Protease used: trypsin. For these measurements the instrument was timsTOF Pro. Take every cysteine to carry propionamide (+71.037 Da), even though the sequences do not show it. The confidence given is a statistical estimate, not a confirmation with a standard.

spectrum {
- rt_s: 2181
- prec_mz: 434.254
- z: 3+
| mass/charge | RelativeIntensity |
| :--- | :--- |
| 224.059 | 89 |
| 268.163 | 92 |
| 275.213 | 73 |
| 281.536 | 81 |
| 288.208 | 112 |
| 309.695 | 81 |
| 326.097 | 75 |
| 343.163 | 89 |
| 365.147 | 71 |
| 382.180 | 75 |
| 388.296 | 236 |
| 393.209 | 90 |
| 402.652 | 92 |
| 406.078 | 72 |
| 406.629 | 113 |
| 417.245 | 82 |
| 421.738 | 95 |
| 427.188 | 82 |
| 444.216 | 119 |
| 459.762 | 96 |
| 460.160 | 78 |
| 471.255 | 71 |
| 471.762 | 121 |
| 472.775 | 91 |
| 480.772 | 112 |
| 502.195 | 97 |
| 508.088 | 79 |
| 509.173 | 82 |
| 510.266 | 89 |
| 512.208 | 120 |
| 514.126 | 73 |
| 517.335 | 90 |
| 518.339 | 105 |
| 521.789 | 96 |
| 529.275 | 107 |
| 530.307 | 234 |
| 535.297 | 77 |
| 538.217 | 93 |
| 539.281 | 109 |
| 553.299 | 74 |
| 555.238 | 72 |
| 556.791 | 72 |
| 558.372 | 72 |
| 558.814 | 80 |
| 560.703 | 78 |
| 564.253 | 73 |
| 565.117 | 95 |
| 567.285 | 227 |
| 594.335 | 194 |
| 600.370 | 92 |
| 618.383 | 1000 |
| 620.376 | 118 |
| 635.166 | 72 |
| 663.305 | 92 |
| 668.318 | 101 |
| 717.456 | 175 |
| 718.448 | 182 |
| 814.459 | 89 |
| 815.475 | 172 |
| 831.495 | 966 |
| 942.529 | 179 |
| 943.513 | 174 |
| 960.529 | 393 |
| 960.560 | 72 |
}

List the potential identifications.
- LAGVENVTELKK [99%]

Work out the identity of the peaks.
388.296 -> y3, 517.335 -> y4, 618.383 -> y5, 309.695 -> y5^2, 717.456 -> y6, 831.495 -> y7, 960.529 -> y8, 480.772 -> y8^2, 530.307 -> y9^2, 558.814 -> y10^2, 594.335 -> y11^2, 600.370 -> y5-18, 814.459 -> y7-17, 942.529 -> y8-18, 943.513 -> y8-17, 471.762 -> y8-18^2, 521.789 -> y9-17^2, 567.285 -> b6-17, 343.163 -> VEN internal

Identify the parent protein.
Glycogen phosphorylase, muscle form (PYGM, P11217), residues 19 to 30 (not unique: other genes encoding it, 1).